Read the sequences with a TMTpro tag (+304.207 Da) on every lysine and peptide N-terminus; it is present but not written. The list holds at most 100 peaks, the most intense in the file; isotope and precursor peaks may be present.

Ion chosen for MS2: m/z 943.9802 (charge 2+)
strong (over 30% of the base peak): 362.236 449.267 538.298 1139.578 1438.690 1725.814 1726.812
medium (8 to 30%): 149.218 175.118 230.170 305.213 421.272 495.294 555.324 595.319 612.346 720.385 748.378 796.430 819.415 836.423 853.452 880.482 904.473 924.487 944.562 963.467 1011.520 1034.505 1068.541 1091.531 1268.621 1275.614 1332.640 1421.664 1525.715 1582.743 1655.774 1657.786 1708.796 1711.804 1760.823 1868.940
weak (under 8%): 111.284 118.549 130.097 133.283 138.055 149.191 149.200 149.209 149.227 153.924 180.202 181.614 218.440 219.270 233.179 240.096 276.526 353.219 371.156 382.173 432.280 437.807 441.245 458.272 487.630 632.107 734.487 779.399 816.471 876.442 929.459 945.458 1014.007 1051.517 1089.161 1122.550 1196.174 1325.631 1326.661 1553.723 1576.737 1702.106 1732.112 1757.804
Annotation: 175.12 -> y1 +R, 458.27 -> y4 +P(ox)GL, 555.32 -> y5 +P, 612.35 -> y6 +G, 796.43 -> y8 +P(ox)A, 853.45 -> y9 +G, 924.49 -> y10 +A, 1011.52 -> y11 +S, 1068.54 -> y12 +G, 1139.58 -> y13 +A, 1268.62 -> y14 +E, 1325.63 -> y15 +G, 1438.69 -> y16 +P(ox), 1525.72 -> y17 +S, 362.24 -> b1 +G, 449.27 -> b2 +S, 748.38 -> b5 +P(ox)GE, 819.42 -> b6 +A, 876.44 -> b7 +G, 963.47 -> b8 +S, 1034.51 -> b9 +A, 1091.53 -> b10 +G, 1275.61 -> b12 +P(ox)A, 1332.64 -> b13 +G, 441.25 -> y4-NH3, 538.30 -> y5-NH3, 595.32 -> y6-NH3, 779.40 -> y8-NH3, 836.42 -> y9-NH3, 1051.52 -> y12-NH3, 1122.55 -> y13-NH3, 1421.66 -> y16-NH3, 421.27 -> a2, 720.39 -> a5, 371.16 -> internal P(ox)GEA, 305.21 -> cleaved tag
Best hit: GSP(ox)GEAGSAGP(ox)AGPP(ox)GLR (confidence 0.75) or other (confidence 0.25)
Observed mass: 1885.946 Da

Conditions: Sample origin: Mus musculus. Recorded for this sample: strain: C57BL/6J; genotype: wild type; mixed in run: ages 6, 15, 24 and 30 months. Digested with trypsin. What were the spectra measured on? Orbitrap Fusion Lumos.